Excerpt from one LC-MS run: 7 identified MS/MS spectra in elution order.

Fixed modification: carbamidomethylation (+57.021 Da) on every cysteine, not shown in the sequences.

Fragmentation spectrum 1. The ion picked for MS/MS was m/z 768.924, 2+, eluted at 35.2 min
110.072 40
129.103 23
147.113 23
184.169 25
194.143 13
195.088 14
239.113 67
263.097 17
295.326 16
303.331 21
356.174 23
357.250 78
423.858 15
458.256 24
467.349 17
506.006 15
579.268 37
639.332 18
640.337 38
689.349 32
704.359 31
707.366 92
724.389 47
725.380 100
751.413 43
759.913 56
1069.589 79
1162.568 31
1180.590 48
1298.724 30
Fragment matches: 110.07 imm(H) | 129.10 y1-18 | 147.11 y1 | 239.11 b2 | 357.25 y3 | 639.33 b12^2 | 759.91 parent-18^2 | 1069.59 y10 | 1162.57 b11-18 | 1180.59 b11 | 1298.72 y12
Leading candidate: HTTKPAESQSIPIK - 0.90
Calculated mass: 1535.8308 Da

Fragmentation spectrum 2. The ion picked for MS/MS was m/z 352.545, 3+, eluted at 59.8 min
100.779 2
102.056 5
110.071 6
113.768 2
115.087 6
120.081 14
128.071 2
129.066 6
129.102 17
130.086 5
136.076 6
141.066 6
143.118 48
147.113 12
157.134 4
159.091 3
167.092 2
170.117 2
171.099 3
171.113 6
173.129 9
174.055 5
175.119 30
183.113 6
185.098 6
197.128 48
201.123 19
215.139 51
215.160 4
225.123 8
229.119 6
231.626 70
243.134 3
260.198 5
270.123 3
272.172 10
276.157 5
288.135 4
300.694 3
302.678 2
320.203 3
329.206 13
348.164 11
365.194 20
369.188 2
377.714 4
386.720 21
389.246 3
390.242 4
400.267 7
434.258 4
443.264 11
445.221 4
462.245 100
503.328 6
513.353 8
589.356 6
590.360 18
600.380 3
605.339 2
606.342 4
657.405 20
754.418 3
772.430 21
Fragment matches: 143.12 a2 | 171.11 b2 | 175.12 y1 | 272.17 y2 | 300.69 y5^2 | 320.20 y6-18^2 | 329.21 y6^2 | 377.71 y7-18^2 | 386.72 y7^2 | 400.27 y3 | 434.26 y8-18^2 | 443.26 y8^2 | 513.35 y4 | 600.38 y5 | 657.41 y6 | 754.42 y7-18 | 772.43 y7
Leading candidate: GLIDGSLKPR - 0.99
Calculated mass: 1054.6135 Da

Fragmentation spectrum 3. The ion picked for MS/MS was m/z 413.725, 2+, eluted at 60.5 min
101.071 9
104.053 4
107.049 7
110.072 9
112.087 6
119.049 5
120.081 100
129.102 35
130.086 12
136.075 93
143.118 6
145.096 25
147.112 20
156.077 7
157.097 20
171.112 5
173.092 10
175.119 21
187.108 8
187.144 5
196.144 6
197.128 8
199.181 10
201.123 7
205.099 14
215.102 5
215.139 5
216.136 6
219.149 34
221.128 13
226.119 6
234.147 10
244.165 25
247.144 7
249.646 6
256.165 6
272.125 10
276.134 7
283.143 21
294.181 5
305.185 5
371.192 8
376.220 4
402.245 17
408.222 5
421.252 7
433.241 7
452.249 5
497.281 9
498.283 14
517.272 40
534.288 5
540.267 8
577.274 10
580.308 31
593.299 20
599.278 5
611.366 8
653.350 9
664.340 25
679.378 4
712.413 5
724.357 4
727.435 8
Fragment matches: 120.08 imm(F) | 129.10 y1-18 | 130.09 y1-17 | 147.11 y1 | 216.14 y2-18 | 219.15 a2 | 234.15 y2 | 247.14 b2 | 276.13 internal FGA | 305.19 y3 | 376.22 y4 | 433.24 y5 | 580.31 y6 | 679.38 y7
Leading candidate: FVFGAASK - 0.99
Calculated mass: 825.4385 Da

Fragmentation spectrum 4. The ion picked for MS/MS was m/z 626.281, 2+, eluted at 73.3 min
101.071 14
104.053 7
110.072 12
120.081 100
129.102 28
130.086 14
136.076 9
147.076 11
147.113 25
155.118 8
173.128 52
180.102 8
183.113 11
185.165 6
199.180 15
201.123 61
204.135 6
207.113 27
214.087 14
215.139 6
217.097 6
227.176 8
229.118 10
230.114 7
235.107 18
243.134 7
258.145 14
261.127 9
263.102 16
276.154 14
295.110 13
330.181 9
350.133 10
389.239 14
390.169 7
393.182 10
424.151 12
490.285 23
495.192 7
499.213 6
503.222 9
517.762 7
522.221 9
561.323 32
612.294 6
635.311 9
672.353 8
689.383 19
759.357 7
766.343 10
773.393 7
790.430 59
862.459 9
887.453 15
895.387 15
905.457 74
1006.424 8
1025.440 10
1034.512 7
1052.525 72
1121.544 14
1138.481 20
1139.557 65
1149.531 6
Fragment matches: 101.07 imm(Q) | 104.05 imm(M) | 129.10 y1-18 | 130.09 y1-17 | 147.11 y1 | 201.12 a2 | 229.12 b2 | 393.18 y3 | 503.22 y8-18^2 | 522.22 y4 | 635.31 y5 | 766.34 y6 | 895.39 y7 | 1006.42 y8-17 | 1138.48 y9
Leading candidate: IDQEMLEMDK - 0.99
Calculated mass: 1250.5523 Da

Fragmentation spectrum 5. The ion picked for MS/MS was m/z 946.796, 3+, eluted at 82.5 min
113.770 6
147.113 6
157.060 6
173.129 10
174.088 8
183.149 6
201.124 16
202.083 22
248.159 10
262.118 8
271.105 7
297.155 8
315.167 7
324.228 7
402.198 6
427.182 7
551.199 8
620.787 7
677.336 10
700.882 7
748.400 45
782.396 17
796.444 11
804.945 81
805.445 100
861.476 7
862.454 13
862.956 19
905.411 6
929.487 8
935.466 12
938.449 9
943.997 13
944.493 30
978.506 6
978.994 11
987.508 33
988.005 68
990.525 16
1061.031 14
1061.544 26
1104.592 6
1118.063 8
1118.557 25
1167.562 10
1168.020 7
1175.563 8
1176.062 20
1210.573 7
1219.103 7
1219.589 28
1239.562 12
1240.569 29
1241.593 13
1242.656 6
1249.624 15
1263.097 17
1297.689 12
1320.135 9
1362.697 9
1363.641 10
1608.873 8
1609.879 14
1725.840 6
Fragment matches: 147.11 y1 | 173.13 a2 | 201.12 b2 | 248.16 y2 | 297.16 b3-18 | 315.17 b3 | 402.20 b4 | 748.40 y6 | 796.44 y14-17^2 | 804.95 y14^2 | 805.45 y14^2+i | 862.45 y15^2 | 862.96 y15^2+i | 935.47 y16-17^2 | 944.00 y16^2 | 944.49 y16^2+i | 978.51 y17-18^2 | 978.99 y17-17^2 | 987.51 y17^2 | 988.01 y17^2+i | 990.53 y8 | 1061.03 y18^2 | 1118.06 y19^2 | 1175.56 y20^2 | 1176.06 y20^2+i | 1210.57 y21-17^2 | 1219.10 y21^2 | 1297.69 y11 | 1608.87 y14 | 1609.88 y14+i
Leading candidate: LSNSSDNFSYDPLTGHINKPQFQTK - 0.99
Calculated mass: 2837.3620 Da

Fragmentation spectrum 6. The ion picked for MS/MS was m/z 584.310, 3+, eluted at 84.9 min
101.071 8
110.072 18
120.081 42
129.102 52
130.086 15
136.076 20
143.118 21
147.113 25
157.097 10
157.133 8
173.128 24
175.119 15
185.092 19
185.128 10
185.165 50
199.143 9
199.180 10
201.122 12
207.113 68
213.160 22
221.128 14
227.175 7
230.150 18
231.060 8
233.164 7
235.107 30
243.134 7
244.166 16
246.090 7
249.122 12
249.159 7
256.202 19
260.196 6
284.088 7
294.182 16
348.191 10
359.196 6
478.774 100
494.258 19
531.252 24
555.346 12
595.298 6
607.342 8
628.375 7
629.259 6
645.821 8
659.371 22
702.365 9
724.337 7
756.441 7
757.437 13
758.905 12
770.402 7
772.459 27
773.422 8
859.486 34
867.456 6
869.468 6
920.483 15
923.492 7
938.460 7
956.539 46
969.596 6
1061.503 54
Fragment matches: 120.08 imm(F) | 175.12 y1 | 207.11 a2 | 235.11 b2 | 348.19 b3 | 531.25 y9^2 | 595.30 y10^2 | 645.82 y11^2 | 702.37 y12^2 | 758.91 y13^2 | 1061.50 y9
Leading candidate: SFLITKPCDNLSSLR - 0.90
Calculated mass: 1749.9084 Da

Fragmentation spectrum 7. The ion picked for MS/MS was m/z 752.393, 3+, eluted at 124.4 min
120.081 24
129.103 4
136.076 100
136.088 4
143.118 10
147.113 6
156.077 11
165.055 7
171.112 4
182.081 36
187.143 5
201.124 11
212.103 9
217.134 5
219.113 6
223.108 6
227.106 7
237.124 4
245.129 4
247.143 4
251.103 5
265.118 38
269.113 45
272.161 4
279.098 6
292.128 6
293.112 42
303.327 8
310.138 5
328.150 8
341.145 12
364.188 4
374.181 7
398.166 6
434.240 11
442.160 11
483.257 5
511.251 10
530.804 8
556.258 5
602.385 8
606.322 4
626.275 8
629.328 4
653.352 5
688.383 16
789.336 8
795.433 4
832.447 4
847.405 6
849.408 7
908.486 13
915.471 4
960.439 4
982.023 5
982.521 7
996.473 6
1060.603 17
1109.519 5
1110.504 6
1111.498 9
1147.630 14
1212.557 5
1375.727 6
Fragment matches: 120.08 imm(F) | 129.10 y1-18 | 136.08 imm(Y) | 147.11 y1 | 201.12 internal LS | 217.13 internal FP-28 | 245.13 internal FP | 247.14 internal FV | 265.12 a2 | 293.11 b2 | 310.14 internal PET-18 | 328.15 internal PET | 530.80 y9^2 | 556.26 internal PETID | 602.39 y5 | 688.38 y12^2 | 795.43 y14^2 | 908.49 y16^2 | 982.02 y17^2 | 982.52 y17^2+i | 1060.60 y9 | 1147.63 y10 | 1375.73 y12
Leading candidate: YEFPETIDLSPFVDKDVLK - 0.90
Calculated mass: 2254.1409 Da

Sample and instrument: The enzyme used for digestion was trypsin. Fragmentation type: HCD.